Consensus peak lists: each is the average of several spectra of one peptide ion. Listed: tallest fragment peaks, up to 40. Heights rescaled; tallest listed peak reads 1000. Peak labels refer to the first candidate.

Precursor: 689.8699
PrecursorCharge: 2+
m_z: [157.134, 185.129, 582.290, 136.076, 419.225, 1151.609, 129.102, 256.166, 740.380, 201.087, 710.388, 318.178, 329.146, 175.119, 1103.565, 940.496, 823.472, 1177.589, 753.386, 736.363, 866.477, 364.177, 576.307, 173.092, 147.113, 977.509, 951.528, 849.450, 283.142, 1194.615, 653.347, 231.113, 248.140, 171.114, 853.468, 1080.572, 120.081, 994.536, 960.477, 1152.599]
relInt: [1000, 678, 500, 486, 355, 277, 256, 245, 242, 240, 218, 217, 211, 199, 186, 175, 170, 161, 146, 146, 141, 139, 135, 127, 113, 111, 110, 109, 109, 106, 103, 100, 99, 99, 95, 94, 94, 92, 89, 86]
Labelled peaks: y1-H2O at 129.102 | imm. Y at 136.076 | y1 at 147.113 | a2 at 157.134 | internal-AE-CO at 173.092 | b2 at 185.129 | internal-AE at 201.087 | b3 at 256.166 | y3 at 318.178 | internal-AEQ at 329.146 | y4 at 419.225 | internal-QLK[+43.0058]Y at 576.307 | y5 at 582.290 | y6-NH3 at 736.363 | y6 at 753.386 | y7-NH3 at 849.450 | y7 at 866.477 | y8-NH3 at 977.509 | y8 at 994.536 | y10-NH3 at 1177.589 | y10 at 1194.615
Ranked matches:
1. AIAEQLK[+43.0058]YTGNK (99%)
PTMs: carbamylation on K7; Share of listed intensity explained: 68%; Bond coverage: 9 of 11; Source protein: Large ribosomal subunit protein uL18 (rplR, P0C018); Taxon: Escherichia coli; Order taken from the database: A1-I2, G10-N11

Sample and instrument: The sample derives from Escherichia coli. Fragmentation = HCD.